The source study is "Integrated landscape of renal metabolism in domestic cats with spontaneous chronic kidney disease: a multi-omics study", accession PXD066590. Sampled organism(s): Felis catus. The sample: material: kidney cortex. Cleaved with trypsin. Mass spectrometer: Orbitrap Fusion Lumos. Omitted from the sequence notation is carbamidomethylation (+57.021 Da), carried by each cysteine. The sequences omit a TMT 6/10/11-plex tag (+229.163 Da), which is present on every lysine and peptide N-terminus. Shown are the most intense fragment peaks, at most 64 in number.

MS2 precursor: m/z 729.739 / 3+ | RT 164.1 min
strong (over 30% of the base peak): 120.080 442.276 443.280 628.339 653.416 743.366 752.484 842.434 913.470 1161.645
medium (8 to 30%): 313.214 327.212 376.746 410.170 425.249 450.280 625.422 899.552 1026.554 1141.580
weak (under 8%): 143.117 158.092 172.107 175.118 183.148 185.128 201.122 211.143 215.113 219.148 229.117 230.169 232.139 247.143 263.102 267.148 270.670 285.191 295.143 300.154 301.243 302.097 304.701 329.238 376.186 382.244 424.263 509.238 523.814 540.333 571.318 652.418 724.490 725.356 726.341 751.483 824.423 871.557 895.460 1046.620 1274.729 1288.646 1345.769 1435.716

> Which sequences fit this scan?
VNPIVFFDIAVDGEPLGR
Probability correct: 0.99

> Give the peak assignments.
- Imm-F, 120.080
- y1-NH3, 158.092
- y1, 175.118
- internal PI-CO, 183.148
- internal IA, 185.128
- internal DI-CO, 201.122
- internal PI, 211.143
- y2-NH3, 215.113
- internal VF-CO, 219.148
- internal DI, 229.117
- tag ion, 230.169
- y2, 232.139
- internal VF, 247.143
- internal FD, 263.102
- internal FF-CO, 267.148
- internal FF, 295.143
- internal DIA, 300.154
- a1, 301.243
- internal DGE, 302.097
- y3-H2O, 327.212
- b1, 329.238
- internal FDI, 376.186
- internal FFD, 410.170
- y4-H2O, 424.263
- y4-NH3, 425.249
- y4, 442.276
- b2, 443.280
- internal VFFD, 509.238
- b3, 540.333
- y5, 571.318
- a4, 625.422
- y6, 628.339
- b4, 653.416
- a5, 724.490
- y7-H2O, 725.356
- y7-NH3, 726.341
- y7, 743.366
- b5, 752.484
- y8-H2O, 824.423
- y8, 842.434
- a6, 871.557
- y9-H2O, 895.460
- b6, 899.552
- y9, 913.470
- y10, 1026.554
- b7, 1046.620
- y11, 1141.580
- b8, 1161.645
- b9, 1274.729
- y12, 1288.646
- b10, 1345.769
- y13, 1435.716

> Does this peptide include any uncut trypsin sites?
None present.

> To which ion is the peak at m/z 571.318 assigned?
That's y5 at m/z 571.318, in other words the last 5 residues (EPLGR), charge 1+.

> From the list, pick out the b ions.
b1, b2, b3, b4, b5, b6, b7, b8, b9 and b10.

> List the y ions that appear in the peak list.
y1, y2, y4, y5, y6, y7, y8, y9, y10, y11, y12 and y13.